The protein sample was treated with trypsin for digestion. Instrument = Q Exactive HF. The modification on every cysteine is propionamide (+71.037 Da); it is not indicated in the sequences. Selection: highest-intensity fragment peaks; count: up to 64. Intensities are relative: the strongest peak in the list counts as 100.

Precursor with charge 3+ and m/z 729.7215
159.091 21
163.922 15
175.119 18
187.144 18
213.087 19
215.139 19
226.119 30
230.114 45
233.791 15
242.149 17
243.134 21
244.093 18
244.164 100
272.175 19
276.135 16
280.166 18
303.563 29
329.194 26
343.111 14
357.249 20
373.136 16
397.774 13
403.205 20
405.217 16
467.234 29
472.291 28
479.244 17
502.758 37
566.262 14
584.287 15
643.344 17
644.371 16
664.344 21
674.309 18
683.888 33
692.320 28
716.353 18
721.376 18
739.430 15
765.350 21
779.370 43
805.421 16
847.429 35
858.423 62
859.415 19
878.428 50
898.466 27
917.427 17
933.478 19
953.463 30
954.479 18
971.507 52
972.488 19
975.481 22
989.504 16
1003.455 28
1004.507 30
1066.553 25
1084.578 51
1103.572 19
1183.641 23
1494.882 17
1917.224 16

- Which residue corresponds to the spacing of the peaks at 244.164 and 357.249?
  Spacing 113.085 -> leucine or isoleucine (L/I), residue mass 113.084.

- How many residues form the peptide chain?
  Peptide length = 19 residues.

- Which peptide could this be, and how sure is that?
  1. QGLETYLQAVILENEELPK [confident]

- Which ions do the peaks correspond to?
  244.164: y2; 357.249: y3; 373.136: internal-ENE; 674.309: b6-H2O; 692.320: b6; 739.430: y13-H2O^2; 805.421: b7; 858.423: y7; 933.478: b8; 954.479: y8-NH3; 971.507: y8; 1004.507: b9; 1084.578: y9; 1103.572: b10; 1183.641: y10

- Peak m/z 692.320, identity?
  The m/z 692.320 peak is b6, meaning the first 6 residues (QGLETY), charge 1+.